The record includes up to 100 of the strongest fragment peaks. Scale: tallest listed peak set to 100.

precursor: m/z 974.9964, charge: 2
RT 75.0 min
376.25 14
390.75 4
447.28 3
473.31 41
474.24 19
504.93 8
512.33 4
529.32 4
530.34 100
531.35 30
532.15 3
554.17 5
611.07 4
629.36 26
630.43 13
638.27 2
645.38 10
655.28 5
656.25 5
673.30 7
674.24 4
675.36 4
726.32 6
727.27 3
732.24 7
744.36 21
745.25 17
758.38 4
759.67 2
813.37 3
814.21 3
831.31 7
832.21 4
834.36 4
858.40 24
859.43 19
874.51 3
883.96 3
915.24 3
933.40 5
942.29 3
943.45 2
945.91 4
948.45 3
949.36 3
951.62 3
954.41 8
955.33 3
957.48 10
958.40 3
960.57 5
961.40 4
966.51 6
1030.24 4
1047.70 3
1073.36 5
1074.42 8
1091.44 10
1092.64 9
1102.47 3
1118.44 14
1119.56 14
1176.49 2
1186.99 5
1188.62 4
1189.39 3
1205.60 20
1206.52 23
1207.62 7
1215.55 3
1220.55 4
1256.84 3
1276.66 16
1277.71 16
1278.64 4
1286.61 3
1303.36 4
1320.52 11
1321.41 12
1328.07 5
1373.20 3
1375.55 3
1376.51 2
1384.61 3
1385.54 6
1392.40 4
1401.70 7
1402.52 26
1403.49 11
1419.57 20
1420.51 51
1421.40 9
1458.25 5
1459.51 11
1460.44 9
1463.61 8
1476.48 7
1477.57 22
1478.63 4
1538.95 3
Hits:
1. EDELWASFLNDVGPK[TMT6plex]: 99%
PTMs: a TMT 6/10/11-plex tag on K15 | Calculated mass: 1947.9781 Da | Precursor error: +0.1 ppm | Explained intensity: 49% | Bond coverage: 8 of 14 | Protein match: Craniofacial development protein 1 (CFDP1, Q9UEE9) | Location: 110-124 | Species: Homo sapiens | Observed mass: 1947.978 Da
Identified fragments: y1 at 376.25, y2 at 473.31, y3-18 at 512.33, y3 at 530.34, y3+i at 531.35, y4 at 629.36, y4+i at 630.43, b5-18 at 655.28, b5 at 673.30, y5 or b6 at 744.36, b7-18 at 813.37, b7 at 831.31, b7+i at 832.21, y6 at 858.40, b9-18 at 1073.36, b9 at 1091.44, b9+i at 1092.64, y8 at 1118.44, y9 at 1205.60, y10 at 1276.66, b11 at 1320.52, b12-17 at 1402.52, b12-17+i at 1403.49, b12 at 1419.57, b13-17 at 1459.51, b13-17+i at 1460.44

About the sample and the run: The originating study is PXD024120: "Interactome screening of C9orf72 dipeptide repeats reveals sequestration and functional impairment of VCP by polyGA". Source organism: Homo sapiens. Protein digestion was performed with trypsin. Fragmentation was carried out by CID, with Orbitrap Fusion Lumos as the instrument. Low-resolution MS/MS; allow 0.5 m/z on fragment masses.